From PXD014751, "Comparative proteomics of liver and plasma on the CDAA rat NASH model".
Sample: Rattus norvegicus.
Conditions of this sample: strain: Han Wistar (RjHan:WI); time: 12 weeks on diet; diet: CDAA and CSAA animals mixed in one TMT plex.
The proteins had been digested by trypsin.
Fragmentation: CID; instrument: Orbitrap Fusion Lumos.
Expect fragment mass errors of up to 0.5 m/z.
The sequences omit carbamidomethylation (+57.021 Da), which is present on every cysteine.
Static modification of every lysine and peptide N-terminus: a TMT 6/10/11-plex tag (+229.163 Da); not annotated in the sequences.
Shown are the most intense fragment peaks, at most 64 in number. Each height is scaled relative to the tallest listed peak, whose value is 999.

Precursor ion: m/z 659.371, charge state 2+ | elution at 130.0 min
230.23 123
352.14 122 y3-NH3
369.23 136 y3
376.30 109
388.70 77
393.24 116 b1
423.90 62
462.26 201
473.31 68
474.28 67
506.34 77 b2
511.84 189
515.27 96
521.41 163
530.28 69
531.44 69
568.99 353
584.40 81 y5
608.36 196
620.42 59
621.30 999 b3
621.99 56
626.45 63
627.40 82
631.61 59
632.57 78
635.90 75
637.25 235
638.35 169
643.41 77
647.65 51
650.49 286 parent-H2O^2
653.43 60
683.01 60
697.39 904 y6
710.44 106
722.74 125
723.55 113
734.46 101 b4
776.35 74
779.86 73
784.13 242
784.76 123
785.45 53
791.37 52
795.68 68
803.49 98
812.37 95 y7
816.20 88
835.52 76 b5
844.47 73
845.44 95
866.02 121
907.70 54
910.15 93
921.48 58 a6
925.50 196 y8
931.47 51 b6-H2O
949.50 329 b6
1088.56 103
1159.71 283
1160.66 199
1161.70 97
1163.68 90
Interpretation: YLDITNPPR (confidence 99%)
Mods: only the fixed ones; Elemental formula: C57[13C]4H97N14[15N]O17; Calculated monoisotopic mass: 1316.7291 Da; Intensity explained: 40%; Cleavages seen: 6 of 8; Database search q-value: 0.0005; Observed mass: 1316.727 Da; Cleavage: one end was not made by the enzyme; Order not fixed by the main ion series: P7-R9